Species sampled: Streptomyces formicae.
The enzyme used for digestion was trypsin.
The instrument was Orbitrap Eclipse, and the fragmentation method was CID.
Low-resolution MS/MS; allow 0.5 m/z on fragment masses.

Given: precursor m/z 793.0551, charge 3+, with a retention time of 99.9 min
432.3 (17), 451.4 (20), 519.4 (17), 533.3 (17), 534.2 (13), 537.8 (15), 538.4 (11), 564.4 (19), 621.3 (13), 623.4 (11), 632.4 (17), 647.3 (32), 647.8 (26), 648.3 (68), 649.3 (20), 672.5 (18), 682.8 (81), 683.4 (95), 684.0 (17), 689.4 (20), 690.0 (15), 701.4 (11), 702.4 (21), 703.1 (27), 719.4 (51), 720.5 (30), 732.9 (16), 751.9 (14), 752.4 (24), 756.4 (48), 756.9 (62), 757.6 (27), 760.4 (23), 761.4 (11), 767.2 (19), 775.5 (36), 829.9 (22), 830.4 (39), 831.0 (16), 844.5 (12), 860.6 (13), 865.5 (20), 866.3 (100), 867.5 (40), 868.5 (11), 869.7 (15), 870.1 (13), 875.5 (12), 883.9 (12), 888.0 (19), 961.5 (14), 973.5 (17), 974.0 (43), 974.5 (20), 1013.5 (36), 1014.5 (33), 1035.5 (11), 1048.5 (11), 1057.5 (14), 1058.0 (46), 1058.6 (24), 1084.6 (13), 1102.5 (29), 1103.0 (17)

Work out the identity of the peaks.
y3 +WAR	432.3
y4 +T	533.3
y5 +D	648.3
y6 +A	719.4
y7 +F	866.3
y8 +F	1013.5
y9 +A	1084.6
y12++ +C(cam)EE	751.9
b2 +(tmtpro)-TL	519.4
b3 +L	632.4
b4 +Q	760.4
b5 +D	875.5
b6 +C(cam)	1035.5
b8++ +EE	647.3
b9++ +A	682.8
b10++ +F	756.4
b11++ +F	829.9
b12++ +A	865.5
b14++ +DT	973.5
y6-H2O	701.4
y6-NH3	702.4
y5 isotope	649.3
y6 isotope	720.5
b4 isotope	761.4
y7 isotope	867.5

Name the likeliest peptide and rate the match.
(tmtpro)-TLLQDC(cam)EEAFFADTWAR, 0.99